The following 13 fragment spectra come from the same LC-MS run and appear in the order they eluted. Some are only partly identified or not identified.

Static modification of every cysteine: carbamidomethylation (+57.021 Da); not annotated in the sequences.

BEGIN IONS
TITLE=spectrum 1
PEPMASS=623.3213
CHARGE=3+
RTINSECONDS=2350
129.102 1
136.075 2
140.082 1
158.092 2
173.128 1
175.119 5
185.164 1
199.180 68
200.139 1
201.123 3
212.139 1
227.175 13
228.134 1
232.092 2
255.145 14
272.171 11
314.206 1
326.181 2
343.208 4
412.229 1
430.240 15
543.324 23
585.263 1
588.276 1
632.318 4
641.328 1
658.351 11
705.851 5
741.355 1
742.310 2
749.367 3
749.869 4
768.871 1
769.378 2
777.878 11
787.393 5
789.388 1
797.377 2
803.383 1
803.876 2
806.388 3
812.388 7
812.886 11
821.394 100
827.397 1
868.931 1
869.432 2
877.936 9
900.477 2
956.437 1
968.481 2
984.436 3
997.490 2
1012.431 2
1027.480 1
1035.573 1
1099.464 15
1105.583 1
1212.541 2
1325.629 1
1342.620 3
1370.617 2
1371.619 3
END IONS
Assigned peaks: no assignments
Rank 1: not identified

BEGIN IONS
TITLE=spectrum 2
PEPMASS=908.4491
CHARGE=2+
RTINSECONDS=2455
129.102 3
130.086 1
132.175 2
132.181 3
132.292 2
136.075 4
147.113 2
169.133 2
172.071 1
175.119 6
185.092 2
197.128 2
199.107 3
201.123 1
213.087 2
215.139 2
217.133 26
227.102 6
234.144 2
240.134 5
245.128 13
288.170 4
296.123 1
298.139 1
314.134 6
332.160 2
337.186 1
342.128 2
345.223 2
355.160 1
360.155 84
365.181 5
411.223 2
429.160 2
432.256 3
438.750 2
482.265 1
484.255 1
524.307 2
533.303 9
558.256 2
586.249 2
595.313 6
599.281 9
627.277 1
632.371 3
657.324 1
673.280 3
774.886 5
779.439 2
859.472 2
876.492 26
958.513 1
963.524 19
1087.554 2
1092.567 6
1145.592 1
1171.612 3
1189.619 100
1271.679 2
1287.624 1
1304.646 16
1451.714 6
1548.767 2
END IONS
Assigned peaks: 175.119: y1 +R, 345.223: y3 +GI, 432.256: y4 +S, 533.303: y5 +T, 632.371: y6 +V, 779.439: y7 +F, 876.492: y8 +P, 438.750: y8++, 963.524: y9 +S, 482.265: y9++, 1092.567: y10 +E, 1189.619: y11 +P, 595.313: y11++, 1304.646: y12 +D, 1451.714: y13 +F, 1548.767: y14 +P, 774.886: y14++, 365.181: b4, 627.277: b6 +FD, 859.472: y8-NH3, 1171.612: y11-H2O, 1287.624: y12-NH3, 240.134: a3, 337.186: a4, 599.281: a6, 185.092: int SP, 199.107: int PE-CO, 201.123: int VT, 213.087: int DP, 217.133: int PF-CO, 227.102: int PE, 245.128: int PF, 296.123: int PES-H2O, 314.134: int PES, 332.160: int SPF, 342.128: int DPE, 360.155: int PFD, 429.160: int DPES, 558.256: int PESPF, 586.249: int PFDPE, 657.324: int PESPFV, 673.280: int PFDPES
Rank 1: N(-17.03)GIPFDPESPFVTSGIR
Match confidence: 55%

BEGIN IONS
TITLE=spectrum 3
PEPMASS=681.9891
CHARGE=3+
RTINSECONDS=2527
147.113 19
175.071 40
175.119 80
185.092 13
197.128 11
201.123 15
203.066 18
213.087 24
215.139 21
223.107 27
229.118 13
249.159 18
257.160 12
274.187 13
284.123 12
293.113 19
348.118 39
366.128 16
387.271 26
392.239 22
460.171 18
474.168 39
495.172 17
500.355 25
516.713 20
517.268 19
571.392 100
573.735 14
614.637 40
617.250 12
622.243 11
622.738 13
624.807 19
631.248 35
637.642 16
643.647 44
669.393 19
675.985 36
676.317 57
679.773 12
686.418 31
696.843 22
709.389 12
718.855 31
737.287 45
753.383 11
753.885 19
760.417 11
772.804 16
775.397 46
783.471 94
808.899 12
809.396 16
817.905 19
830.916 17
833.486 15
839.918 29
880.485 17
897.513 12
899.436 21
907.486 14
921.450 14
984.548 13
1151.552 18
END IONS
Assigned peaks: 175.119: y1 +R, 274.187: y2 +V, 387.271: y3 +L, 500.355: y4 +I, 571.392: y5 +A, 686.418: y6 +D, 783.471: y7 +P, 392.239: y7++, 897.513: y8 +N, 984.548: y9 +S, 718.855: y13++, 775.397: y14++ +I, 839.918: y15++ +E, 921.450: y16++ +Y, 614.637: y16+++, 643.647: y17+++ +S, 203.066: b2 +DS, 366.128: b3 +Y, 495.172: b4 +E, 257.160: y2-NH3, 669.393: y6-NH3, 880.485: y8-NH3, 830.916: y15-H2O++, 348.118: b3-H2O, 175.071: a2, 675.985: precursor-H2O+++, 676.317: precursor-NH3+++, 185.092: int PD-CO, 201.123: int IS, 213.087: int PD, 284.123: int PDA, 293.113: int YE
Rank 1: DSYEIATEISNPDAILVR, carrying a calcium ion in place of two protons (+37.947 Da) at an undetermined site
Match confidence: 90%

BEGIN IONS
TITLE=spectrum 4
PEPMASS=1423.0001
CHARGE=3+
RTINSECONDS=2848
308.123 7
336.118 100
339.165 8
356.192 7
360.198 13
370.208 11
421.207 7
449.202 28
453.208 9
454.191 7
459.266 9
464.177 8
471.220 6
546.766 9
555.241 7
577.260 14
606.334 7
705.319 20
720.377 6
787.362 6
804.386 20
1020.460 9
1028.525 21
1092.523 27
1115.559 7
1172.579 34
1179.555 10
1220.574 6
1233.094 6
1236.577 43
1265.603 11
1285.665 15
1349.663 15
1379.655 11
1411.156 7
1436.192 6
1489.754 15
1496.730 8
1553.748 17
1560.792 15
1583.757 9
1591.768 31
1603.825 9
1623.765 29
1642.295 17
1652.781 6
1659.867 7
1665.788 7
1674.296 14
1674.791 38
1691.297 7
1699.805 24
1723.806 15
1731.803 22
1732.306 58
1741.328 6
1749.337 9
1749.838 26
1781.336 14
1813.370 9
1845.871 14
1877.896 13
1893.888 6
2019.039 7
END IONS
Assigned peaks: 360.198: y3 +NAR, 459.266: y4 +V, 606.334: y5 +F, 720.377: y6 +N, 1092.523: y9 +PQM(+15.99), 546.766: y9++, 1179.555: y10 +S, 1236.577: y11 +G, 1349.663: y12 +I, 1496.730: y13 +F, 1553.748: y14 +G, 1411.156: y24++, 1623.765: y28++, 1674.296: y29++ +T, 1731.803: y30++ +D, 1781.336: y31++ +V, 336.118: b3 +DGY, 449.202: b4 +I, 577.260: b5 +Q, 705.319: b6 +Q, 804.386: b7 +V, 1020.460: b9 +DT, 1893.888: b16, 1028.525: y9-CH4SO, 1115.559: y10-CH4SO, 1172.579: y11-CH4SO, 1285.665: y12-CH4SO, 1489.754: y14-CH4SO, 1560.792: y15-CH4SO, 1659.867: y16-CH4SO, 1591.768: y28-CH4SO++, 1642.295: y29-CH4SO++, 1665.788: y29-NH3++, 1699.805: y30-CH4SO++, 1749.337: y31-CH4SO++, 787.362: b7-NH3, 1691.297: b30-H2O++, 308.123: a3, 421.207: a4, 356.192: int QQV, 370.208: int IQQ, 471.220: int QQVD, 1674.791: y29++ iso1, 1732.306: y30++ iso1, 1749.838: y31-CH4SO++ iso1
Rank 1: DGYIQQVDTPTNLYERPCNMFVAGFIGSPQM(+15.99)NFVNAR at M+1
Match confidence: 95%
Elemental formula: C187H281N51O58S3; Monoisotopic mass: 4264.9769 Da; Cleavages seen: 19 of 36

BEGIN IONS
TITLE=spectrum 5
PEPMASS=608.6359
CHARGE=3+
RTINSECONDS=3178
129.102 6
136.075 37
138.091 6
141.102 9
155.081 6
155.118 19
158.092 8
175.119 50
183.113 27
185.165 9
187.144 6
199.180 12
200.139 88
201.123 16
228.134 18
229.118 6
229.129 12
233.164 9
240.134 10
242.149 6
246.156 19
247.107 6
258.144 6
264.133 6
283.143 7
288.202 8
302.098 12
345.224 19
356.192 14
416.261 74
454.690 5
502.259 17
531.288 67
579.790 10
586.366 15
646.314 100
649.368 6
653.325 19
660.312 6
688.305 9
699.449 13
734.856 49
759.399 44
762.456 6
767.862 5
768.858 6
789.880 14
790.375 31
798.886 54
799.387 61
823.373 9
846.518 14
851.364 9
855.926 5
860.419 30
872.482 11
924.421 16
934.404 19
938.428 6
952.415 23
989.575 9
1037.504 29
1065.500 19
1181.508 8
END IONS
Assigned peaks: no assignments
Rank 1: no confident match

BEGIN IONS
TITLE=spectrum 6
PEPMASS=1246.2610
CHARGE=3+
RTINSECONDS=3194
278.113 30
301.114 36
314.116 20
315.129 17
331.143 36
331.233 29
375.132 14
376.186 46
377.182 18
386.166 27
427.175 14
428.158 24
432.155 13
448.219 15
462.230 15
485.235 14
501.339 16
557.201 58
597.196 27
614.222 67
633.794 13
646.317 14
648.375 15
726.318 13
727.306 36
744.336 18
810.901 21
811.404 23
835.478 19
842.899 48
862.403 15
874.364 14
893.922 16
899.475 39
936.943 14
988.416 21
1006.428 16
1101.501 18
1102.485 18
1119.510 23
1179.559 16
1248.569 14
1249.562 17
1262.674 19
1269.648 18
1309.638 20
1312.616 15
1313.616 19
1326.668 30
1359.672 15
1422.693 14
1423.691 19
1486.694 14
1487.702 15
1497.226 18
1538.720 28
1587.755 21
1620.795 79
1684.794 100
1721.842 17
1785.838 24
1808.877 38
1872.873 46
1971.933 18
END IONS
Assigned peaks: 331.233: y3 +LAK, 501.339: y5 +GI, 648.375: y6 +M(+15.99), 899.475: y9 +GGH, 1269.648: y12 +PCL, 1326.668: y13 +G, 1486.694: y14 +C, 1587.755: y15 +T, 1684.794: y16 +P, 842.899: y16++, 1785.838: y17 +T, 1872.873: y18 +S, 936.943: y18++, 1971.933: y19 +V, 1179.559: y34+++, 331.143: b3 +QAM, 744.336: b7, 1006.428: b9 +FD, 1119.510: b10 +I, 835.478: y9-CH4SO, 1309.638: y13-NH3, 1422.693: y14-CH4SO, 1620.795: y16-CH4SO, 810.901: y16-CH4SO++, 1721.842: y17-CH4SO, 1808.877: y18-CH4SO, 1487.702: y29-H2O++, 314.116: b3-NH3, 427.175: b4-H2O, 428.158: b4-NH3, 557.201: b5-NH3, 614.222: b6-NH3, 726.318: b7-H2O, 727.306: b7-NH3, 988.416: b9-H2O, 1101.501: b10-H2O, 1102.485: b10-NH3, 1248.569: b11-H2O, 1249.562: b11-NH3, 301.114: int NEG, 315.129: int DAGA, 375.132: int MNE, 376.186: int LFD, 432.155: int MNEG, 811.404: y16-CH4SO++ iso1, 1423.691: y14-CH4SO iso1
Rank 1: QAMNEGLFDIFIDAGAAVSTPTCGPCLGGHM(+15.99)GILAK at M+1
Match confidence: 90%
Elemental formula: C161H255N43O51S4; Monoisotopic mass: 3734.7565 Da; Cleavages seen: 17 of 35

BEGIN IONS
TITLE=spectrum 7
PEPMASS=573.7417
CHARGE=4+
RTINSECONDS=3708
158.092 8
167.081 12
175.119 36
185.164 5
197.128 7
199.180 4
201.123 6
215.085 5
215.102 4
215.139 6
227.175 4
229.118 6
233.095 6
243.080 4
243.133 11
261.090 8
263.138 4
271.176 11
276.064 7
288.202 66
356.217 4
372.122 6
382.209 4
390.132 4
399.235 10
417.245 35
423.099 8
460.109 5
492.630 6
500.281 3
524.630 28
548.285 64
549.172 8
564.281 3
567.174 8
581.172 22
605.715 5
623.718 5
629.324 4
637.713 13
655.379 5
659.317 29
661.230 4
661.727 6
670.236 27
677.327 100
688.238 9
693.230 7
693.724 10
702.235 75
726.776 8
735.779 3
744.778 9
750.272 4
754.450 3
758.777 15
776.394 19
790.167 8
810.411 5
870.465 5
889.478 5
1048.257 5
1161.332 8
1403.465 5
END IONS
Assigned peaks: 175.119: y1 +R, 288.202: y2 +I, 417.245: y3 +E, 548.285: y4 +M, 677.327: y5 +E, 776.394: y6 +V, 889.478: y7 +L, 276.064: b2 +CD, 423.099: b3 +M(+15.99), 1048.257: b8, 1161.332: b9 +L, 1403.465: b11 +LE, 158.092: y1-NH3, 271.176: y2-NH3, 399.235: y3-H2O, 659.317: y5-H2O, 199.180: int LL-CO, 201.123: int VE-CO, 215.102: int VD, 215.139: int EL-CO, 227.175: int LL, 229.118: int VE, 233.095: int EM-CO, 243.080: int EM-H2O, 243.133: int EL, 261.090: int EM, 356.217: int ELL, 372.122: int EME-H2O, 390.132: int EME
Rank 1: CDM(+15.99)VDDEELLELVEMEIR + a potassium ion in place of a proton (+37.956 Da) (site open)
Match confidence: 90%

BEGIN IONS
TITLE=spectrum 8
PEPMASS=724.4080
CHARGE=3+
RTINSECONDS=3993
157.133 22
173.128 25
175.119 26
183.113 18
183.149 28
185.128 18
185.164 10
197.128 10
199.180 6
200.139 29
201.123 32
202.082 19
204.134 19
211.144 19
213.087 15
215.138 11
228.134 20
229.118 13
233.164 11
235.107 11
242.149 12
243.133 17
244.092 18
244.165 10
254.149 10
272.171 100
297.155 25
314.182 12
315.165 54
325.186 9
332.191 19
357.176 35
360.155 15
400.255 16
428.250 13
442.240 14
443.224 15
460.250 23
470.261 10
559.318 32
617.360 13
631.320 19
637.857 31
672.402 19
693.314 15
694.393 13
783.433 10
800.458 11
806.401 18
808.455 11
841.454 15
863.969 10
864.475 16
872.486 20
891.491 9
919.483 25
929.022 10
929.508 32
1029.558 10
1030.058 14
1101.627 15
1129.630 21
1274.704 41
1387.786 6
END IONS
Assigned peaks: no assignments
Rank 1: no confident match

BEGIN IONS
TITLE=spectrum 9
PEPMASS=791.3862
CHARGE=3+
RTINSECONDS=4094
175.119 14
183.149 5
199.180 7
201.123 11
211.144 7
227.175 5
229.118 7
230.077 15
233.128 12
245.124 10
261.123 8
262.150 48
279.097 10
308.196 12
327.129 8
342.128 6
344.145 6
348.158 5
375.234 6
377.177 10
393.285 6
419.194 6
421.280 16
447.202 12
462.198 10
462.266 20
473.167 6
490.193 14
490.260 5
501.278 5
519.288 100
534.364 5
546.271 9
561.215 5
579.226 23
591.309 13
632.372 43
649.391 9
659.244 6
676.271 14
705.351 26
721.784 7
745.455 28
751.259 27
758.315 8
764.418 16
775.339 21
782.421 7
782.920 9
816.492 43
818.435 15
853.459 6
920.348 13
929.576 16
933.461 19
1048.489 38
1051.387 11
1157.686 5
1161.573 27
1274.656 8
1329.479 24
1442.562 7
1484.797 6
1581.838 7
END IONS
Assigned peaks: 175.119: y1 +R, 262.150: y2 +S, 375.234: y3 +I, 462.266: y4 +S, 519.288: y5 +G, 632.372: y6 +L, 745.455: y7 +L, 816.492: y8 +A, 929.576: y9 +L, 1157.686: y11 +DL, 201.123: b2 +VT, 348.158: b3 +M(+15.99), 419.194: b4 +A, 579.226: b5 +C, 920.348: b8 +PDE, 1051.387: b9 +M, 1329.479: b11 +YD, 1442.562: b12 +L, 245.124: y2-NH3, 501.278: y5-H2O, 561.215: b5-H2O, 199.180: int LL-CO, 227.175: int LL, 229.118: int DL, 279.097: int YD, 342.128: int PDE, 473.167: int PDEM, 751.259: int PDEMYD
Rank 1: VTM(+15.99)ACPDEMYDLLALLGSISR at M+1
Match confidence: 99%
Elemental formula: C101H167N25O34S3; Monoisotopic mass: 2370.1269 Da; Cleavages seen: 17 of 20

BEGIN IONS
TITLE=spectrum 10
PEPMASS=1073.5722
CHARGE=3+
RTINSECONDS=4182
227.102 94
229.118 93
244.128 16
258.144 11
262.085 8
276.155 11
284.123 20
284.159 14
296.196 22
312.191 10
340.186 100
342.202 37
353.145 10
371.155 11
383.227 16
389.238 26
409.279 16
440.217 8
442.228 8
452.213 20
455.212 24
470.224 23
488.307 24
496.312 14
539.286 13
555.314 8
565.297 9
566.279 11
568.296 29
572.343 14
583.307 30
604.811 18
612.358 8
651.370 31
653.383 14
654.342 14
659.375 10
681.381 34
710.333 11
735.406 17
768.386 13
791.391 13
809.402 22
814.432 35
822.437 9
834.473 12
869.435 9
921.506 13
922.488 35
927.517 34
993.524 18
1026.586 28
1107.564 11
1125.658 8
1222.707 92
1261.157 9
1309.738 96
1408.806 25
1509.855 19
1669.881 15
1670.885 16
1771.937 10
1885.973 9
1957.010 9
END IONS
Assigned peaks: 276.155: y2 +EK, 389.238: y3 +L, 488.307: y4 +V, 651.370: y5 +Y, 814.432: y6 +Y, 927.517: y7 +L, 1026.586: y8 +V, 1125.658: y9 +V, 1222.707: y10 +P, 1309.738: y11 +S, 1408.806: y12 +V, 1509.855: y13 +T, 1669.881: y14 +C, 229.118: b2 +DI, 342.202: b3 +L, 568.296: b5 +PE, 681.381: b6 +L, 258.144: y2-H2O, 1261.157: y23-NH3++, 653.383: a6, 227.102: int PE, 262.085: int TC, 284.159: int VSP, 296.196: int PVV, 340.186: int LPE, 371.155: int P(+15.99)EGA, 383.227: int VSPV, 409.279: int PVVL, 440.217: int LYY, 470.224: int P(+15.99)EGAV, 539.286: int VLYY, 572.343: int PVVLY, 583.307: int P(+15.99)EGAVI, 735.406: int PVVLYY, 1670.885: y14 iso1
Rank 1: DILPELP(+15.99)EGAVIANTCTVSPVVLYYVLEK
Match confidence: 65%

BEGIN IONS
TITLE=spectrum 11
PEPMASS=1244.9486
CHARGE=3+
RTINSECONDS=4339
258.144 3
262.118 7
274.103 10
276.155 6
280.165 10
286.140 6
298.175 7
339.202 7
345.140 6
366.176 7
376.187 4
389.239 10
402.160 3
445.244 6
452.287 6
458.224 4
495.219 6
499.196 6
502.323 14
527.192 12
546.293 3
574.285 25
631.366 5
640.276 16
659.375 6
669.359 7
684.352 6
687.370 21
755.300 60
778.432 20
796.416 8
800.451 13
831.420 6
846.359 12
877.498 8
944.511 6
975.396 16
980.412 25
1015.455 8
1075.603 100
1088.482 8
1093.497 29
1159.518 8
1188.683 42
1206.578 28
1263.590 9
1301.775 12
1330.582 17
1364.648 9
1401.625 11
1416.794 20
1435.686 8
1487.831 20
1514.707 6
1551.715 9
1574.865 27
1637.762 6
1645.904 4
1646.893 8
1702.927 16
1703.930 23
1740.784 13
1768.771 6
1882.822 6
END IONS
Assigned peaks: 276.155: y2 +EK, 389.239: y3 +L, 502.323: y4 +I, 631.366: y5 +E, 778.432: y6 +F, 877.498: y7 +V, 1075.603: y9 +PT, 1188.683: y10 +L, 1301.775: y11 +I, 1416.794: y12 +D, 1487.831: y13 +A, 1574.865: y14 +S, 1645.904: y15 +A, 1702.927: y16 +G, 527.192: b4, 640.276: b5 +L, 755.300: b6 +D, 980.412: b9 +PGA, 1093.497: b10 +L, 1206.578: b11 +L, 1263.590: b12 +G, 1364.648: b13 +T, 1435.686: b14 +A, 1768.771: b17 +DSM, 1882.822: b18 +N, 1015.455: b19++ +F, 258.144: y2-H2O, 499.196: a4, 1740.784: a17, 262.118: int NF, 274.103: int ADS, 280.165: int PTV-H2O, 298.175: int PTV, 339.202: int PGAL, 345.140: int GTAD, 366.176: int HLD, 376.187: int VFE, 445.244: int PTVF, 452.287: int PGALL, 495.219: int EHLD, 574.285: int PTVFE, 687.370: int PTVFEI, 1703.930: y16 iso1
Rank 1: MEEHLDPGALLGTADSMNFGASADILPTVFEILEK at M+1
Match confidence: 99%
Elemental formula: C165H259N39O55S2; Monoisotopic mass: 3730.8110 Da; Cleavages seen: 25 of 34

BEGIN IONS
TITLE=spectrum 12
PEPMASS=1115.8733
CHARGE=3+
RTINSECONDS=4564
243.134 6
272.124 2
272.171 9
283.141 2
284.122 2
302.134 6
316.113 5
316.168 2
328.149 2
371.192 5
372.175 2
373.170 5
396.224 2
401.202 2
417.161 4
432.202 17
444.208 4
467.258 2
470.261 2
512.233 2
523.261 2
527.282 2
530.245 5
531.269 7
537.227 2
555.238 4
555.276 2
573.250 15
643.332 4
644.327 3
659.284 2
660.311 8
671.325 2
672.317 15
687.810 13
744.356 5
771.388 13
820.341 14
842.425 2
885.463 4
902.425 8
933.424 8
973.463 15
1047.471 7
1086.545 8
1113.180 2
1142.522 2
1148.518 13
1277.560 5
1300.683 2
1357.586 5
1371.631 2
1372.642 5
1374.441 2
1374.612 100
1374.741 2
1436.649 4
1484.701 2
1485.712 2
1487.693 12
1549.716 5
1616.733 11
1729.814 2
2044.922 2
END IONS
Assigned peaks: 272.171: y2 +PR, 432.202: y3 +C, 531.269: y4 +V, 660.311: y5 +E, 820.341: y6 +C, 933.424: y7 +L, 1047.471: y8 +N, 1148.518: y9 +T, 1277.560: y10 +E, 1374.612: y11 +P, 687.810: y11++, 1487.693: y12 +L, 744.356: y12++, 1616.733: y13 +E, 1729.814: y14 +I, 2044.922: y17 +GEE, 302.134: b3 +SDV, 373.170: b4 +A, 444.208: b5 +A, 573.250: b6 +E, 672.317: b7 +V, 771.388: b8 +V, 902.425: b9 +M, 973.463: b10 +A, 1086.545: b11 +L, 1300.683: b13 +LT, 1357.586: y11-NH3, 284.122: b3-H2O, 555.238: b6-H2O, 644.327: a7, 243.134: int EI, 272.124: int AAE, 316.113: int GEE, 316.168: int MAL, 328.149: int PET, 371.192: int VAAE, 372.175: int EEI, 401.202: int LTGE, 417.161: int TGEE, 555.276: int PETNL
Rank 1: SDVAAEVVMALLTGEEIELPETNLCEVCPR at M+1
Match confidence: 99%
Elemental formula: C141H234N36O51S3; Monoisotopic mass: 3343.5986 Da; Cleavages seen: 23 of 29

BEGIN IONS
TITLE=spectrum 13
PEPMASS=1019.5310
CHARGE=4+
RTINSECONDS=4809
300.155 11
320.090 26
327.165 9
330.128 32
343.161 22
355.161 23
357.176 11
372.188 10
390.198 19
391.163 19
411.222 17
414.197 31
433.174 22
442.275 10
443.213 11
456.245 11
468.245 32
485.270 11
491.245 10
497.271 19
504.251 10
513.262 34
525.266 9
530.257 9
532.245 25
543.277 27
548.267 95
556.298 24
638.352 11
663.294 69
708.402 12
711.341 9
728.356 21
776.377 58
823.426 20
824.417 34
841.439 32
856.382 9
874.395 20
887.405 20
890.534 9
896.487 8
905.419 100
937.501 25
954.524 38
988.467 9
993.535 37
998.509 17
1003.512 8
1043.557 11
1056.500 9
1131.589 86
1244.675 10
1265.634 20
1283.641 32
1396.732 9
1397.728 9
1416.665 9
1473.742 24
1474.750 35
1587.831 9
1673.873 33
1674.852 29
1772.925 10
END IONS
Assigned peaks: 390.198: y3 +ENK, 491.245: y4 +T, 548.267: y5 +G, 663.294: y6 +D, 776.377: y7 +L, 905.419: y8 +E, 1131.589: y10 +LI, 1244.675: y11 +L, 1673.873: y30++, 372.188: y3-H2O, 530.257: y5-H2O, 887.405: y8-H2O, 320.090: int GM(+15.99)D, 330.128: int AEE, 343.161: int DQV, 391.163: int FDQ, 433.174: int IGM(+15.99)D, 443.213: int IAEE
Rank 1: AVDNVNNIIAEEIIGM(+15.99)DVFDQVGIDKLLIELDGTENK at M+2
Match confidence: 60%
Runners-up: AVDN(+0.98)VNNIIAEEIIGM(+15.99)DVFDQVGIDKLLIELDGTENK at M+1, probability 10%; AVDNVN(+0.98)NIIAEEIIGM(+15.99)DVFDQVGIDKLLIELDGTENK at M+1, probability 10%; AVDNVNN(+0.98)IIAEEIIGM(+15.99)DVFDQVGIDKLLIELDGTENK at M+1, probability 10%
Deamidation and a 13C precursor both add about 1 Da.

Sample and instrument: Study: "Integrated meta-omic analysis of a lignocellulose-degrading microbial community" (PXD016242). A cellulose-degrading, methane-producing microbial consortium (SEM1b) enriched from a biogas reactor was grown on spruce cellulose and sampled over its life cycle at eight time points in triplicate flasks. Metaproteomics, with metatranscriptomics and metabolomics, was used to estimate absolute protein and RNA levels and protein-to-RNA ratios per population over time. Experimental condition: organism: SEM1b microbial consortium (Ruminiclostridium thermocellum, Coprothermobacter proteolyticus, Methanothermobacter thermautotrophicus and others); material: cells from culture; medium: spruce cellulose medium; time: 18 h. The proteins had been digested by trypsin. MS2 spectra: HCD, acquired on Q Exactive.